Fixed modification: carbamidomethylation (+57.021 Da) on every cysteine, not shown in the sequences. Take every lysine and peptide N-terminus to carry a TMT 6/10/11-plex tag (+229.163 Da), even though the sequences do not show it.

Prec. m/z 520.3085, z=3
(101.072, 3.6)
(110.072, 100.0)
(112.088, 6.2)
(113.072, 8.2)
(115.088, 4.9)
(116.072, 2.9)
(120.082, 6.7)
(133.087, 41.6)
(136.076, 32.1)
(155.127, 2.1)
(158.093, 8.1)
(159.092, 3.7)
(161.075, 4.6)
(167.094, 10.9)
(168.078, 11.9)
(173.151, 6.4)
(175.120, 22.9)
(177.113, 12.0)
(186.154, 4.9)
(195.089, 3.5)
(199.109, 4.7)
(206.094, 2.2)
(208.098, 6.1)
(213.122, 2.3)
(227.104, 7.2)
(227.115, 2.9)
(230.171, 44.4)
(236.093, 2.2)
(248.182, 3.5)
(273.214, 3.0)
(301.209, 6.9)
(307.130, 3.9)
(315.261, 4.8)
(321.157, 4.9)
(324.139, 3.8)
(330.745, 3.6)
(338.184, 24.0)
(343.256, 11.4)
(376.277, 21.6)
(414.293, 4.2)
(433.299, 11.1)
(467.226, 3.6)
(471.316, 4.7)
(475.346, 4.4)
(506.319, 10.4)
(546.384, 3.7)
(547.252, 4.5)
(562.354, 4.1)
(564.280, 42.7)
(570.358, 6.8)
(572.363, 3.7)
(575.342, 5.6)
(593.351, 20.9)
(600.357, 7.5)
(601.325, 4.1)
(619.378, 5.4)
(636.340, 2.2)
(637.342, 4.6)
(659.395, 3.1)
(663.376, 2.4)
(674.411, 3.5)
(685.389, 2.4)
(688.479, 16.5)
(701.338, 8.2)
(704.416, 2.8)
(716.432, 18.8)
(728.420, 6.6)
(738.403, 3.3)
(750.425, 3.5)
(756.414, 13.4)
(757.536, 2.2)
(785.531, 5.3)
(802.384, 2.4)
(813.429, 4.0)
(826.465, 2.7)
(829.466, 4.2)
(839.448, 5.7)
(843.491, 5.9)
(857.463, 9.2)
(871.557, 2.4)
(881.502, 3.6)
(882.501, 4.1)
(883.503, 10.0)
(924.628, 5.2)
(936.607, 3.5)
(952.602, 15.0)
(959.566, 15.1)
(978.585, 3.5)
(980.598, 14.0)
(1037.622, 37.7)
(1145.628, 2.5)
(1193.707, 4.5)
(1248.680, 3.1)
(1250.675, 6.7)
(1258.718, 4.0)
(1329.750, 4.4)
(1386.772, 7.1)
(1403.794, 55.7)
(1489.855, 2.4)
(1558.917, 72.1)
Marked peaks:
112.088	imm R-17
159.092	imm W
230.171	tag ion
273.214	a1
301.209	b1
376.277	y1
414.293	b2
471.316	b3
562.354	y2
572.363	a4
600.357	b4
619.378	y3
716.432	y4
826.465	b6-17
843.491	b6
959.566	y6
1145.628	y8
1258.718	y9
1558.917	precursor
Putative peptide: ALGESRPGWK
Certainty: 90%
Mods: only the fixed ones
Chemical formula: C65[13C]8H117N17[15N]2O18
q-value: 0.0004
Protein: NADH-quinone oxidoreductase (nuoG, Q0KCS4)
Measured neutral mass: 1557.904 Da

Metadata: The sample originates from Cupriavidus necator H16. Conditions of this sample: strain: H16; material: cells. Cleavage enzyme: trypsin. The experiment used Q Exactive as its mass spectrometer. The peak lists were processed by MaxQuant, which moves fragments of known charge to their 1+ m/z.